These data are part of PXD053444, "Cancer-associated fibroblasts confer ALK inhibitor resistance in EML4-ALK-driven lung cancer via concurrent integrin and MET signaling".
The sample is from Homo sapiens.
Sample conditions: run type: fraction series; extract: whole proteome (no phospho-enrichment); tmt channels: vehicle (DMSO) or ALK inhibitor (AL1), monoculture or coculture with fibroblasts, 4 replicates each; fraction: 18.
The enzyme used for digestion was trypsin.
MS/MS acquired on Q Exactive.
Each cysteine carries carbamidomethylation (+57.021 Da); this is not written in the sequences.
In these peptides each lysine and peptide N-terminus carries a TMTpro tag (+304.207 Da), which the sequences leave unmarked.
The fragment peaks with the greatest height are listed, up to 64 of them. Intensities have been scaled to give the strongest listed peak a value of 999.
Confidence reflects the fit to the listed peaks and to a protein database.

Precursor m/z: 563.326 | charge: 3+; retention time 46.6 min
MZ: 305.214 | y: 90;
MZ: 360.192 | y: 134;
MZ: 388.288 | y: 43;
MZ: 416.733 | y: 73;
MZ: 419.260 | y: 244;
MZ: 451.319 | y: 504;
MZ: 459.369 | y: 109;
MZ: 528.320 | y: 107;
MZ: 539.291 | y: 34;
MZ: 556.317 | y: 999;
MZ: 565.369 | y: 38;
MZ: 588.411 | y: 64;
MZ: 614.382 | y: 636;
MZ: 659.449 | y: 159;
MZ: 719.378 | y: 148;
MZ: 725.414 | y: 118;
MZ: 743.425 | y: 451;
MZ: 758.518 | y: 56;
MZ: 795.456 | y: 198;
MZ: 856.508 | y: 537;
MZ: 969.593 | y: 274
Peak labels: [(451.319, "y1 +K"), (614.382, "y2 +Y"), (743.425, "y3 +E"), (856.508, "y4 +L"), (969.593, "y5 +L"), (419.260, "b1 +N"), (556.317, "b2 +H"), (719.378, "b3 +Y"), (360.192, "b3++"), (416.733, "b4++ +L"), (725.414, "y3-H2O"), (539.291, "b2-NH3"), (528.320, "a2"), (305.214, "intact tag")]
Matches:
- NHYLLEYK, 0.99
Modified residues: only the fixed ones; Molecular formula: C67[13C]14H124N14[15N]4O20; Calculated monoisotopic mass: 1686.9590 Da; Intensity explained: 87%; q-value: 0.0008; Source protein: SH3 domain-binding protein 4 (SH3BP4, Q9P0V3); Location: 671-678